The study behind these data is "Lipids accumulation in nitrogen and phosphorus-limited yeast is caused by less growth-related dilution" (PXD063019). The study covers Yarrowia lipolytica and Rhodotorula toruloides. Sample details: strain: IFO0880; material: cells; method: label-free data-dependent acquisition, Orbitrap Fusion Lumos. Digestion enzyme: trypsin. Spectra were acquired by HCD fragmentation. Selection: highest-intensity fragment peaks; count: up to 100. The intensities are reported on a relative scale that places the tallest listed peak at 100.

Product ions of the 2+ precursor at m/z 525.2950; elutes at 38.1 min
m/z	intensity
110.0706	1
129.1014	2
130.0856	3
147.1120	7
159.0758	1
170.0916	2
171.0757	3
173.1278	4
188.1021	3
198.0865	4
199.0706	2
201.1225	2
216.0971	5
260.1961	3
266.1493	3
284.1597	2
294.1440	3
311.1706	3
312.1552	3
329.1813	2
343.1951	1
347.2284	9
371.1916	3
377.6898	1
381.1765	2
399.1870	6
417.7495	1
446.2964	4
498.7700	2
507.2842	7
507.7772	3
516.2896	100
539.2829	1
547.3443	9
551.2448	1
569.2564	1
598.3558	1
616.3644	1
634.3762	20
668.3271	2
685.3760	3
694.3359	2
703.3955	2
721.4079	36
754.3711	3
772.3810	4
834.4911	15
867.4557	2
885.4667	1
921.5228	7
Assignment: QSLSSTVSIK
Conf.: 99%
Elemental formula: C44H80N12O17 | Calculated mass: 1048.5764 Da | Precursor mass error: -0.9 ppm | Intensity explained: 84% | Bond coverage: 9 of 9 | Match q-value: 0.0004
Fragment assignments: {"516.29": "precursor-H2O++", "721.41": "y7+", "634.38": "y6+", "834.49": "y8+", "347.23": "y3+", "547.34": "y5+", "921.52": "y9+", "147.11": "y1+", "399.19": "b4-NH3+", "216.10": "b2+", "198.09": "b2-H2O+", "173.13": "internal-SL-CO", "772.38": "b8-H2O+", "446.30": "y4+", "312.16": "b3-NH3+", "260.20": "y2+", "311.17": "b3-H2O+", "130.09": "y1-NH3+", "188.10": "a2+", "703.40": "y7-H2O+", "201.12": "internal-SL", "129.10": "y1-H2O+", "199.07": "b2-NH3+", "329.18": "b3+", "417.75": "y8++", "885.47": "b9-H2O+", "616.36": "y6-H2O+"}